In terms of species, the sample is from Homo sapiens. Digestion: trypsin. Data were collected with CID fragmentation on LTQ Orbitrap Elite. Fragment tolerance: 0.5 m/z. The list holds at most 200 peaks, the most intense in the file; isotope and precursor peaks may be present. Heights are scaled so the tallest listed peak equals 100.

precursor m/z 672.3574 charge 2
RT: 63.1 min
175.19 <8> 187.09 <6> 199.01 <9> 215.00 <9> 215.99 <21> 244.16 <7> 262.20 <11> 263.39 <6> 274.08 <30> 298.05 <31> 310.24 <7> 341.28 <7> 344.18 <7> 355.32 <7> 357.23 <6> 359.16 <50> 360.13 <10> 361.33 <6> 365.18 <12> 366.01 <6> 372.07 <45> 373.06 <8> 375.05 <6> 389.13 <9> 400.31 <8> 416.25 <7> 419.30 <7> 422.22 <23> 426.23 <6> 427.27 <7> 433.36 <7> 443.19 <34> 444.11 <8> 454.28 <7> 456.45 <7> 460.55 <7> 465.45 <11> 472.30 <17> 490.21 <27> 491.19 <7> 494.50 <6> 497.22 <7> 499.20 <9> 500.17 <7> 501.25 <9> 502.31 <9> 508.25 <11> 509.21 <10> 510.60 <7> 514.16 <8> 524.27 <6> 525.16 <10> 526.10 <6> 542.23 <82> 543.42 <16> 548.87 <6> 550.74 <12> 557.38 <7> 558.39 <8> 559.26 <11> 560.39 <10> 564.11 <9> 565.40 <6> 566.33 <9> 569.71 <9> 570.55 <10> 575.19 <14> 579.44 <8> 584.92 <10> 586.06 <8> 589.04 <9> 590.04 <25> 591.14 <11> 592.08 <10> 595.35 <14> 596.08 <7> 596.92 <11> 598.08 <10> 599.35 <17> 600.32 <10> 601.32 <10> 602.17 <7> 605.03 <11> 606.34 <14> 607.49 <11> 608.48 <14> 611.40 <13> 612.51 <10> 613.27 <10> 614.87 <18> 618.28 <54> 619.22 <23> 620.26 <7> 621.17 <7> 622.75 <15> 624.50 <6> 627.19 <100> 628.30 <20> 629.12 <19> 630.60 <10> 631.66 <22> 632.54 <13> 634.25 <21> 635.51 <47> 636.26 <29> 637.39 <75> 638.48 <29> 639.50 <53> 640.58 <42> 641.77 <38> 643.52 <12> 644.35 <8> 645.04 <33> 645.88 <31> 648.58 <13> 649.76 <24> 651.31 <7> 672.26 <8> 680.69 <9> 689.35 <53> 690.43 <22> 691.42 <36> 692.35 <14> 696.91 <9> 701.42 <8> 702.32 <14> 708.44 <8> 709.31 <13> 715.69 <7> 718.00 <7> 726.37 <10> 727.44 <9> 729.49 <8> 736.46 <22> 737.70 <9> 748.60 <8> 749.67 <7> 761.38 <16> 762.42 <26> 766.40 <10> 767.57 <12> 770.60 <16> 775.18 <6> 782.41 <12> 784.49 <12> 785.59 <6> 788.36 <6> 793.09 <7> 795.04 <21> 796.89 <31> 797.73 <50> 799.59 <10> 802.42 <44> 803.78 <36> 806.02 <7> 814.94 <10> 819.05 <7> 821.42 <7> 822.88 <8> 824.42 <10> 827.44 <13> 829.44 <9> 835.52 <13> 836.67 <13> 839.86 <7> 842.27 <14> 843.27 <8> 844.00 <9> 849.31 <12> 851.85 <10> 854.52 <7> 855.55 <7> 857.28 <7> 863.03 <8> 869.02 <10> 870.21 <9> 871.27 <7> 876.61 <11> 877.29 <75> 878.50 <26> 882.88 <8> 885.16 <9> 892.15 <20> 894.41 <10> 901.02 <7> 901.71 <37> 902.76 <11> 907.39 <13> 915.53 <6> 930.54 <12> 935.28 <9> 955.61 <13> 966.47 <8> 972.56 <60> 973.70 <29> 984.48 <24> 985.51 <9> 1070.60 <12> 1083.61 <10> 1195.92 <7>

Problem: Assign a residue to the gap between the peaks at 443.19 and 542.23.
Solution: The separation is 99.04, consistent with valine (V) at residue mass 99.07.

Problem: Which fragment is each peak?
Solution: 175.19 is y1; 244.16 is b1; 274.08 is y2; 344.18 is a2; 372.07 is b2; 373.06 is b2 13C; 389.13 is y3; 426.23 is b3-NH3; 443.19 is b3; 444.11 is b3 13C; 490.21 is y4; 491.19 is y4 13C; 514.16 is a4; 524.27 is b4-H2O; 525.16 is b4-NH3; 542.23 is b4; 543.42 is b4 13C; 618.28 is y5; 619.22 is y5 13C; 689.35 is y6; 690.43 is y6 13C; 708.44 is b6-H2O; 709.31 is b6-NH3; 726.37 is b6; 802.42 is y7; 854.52 is b7; 972.56 is y9; 973.70 is y9 13C; 1070.60 is b9

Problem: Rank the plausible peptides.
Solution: (cam)-WQAVLAQTDVR, high, 85%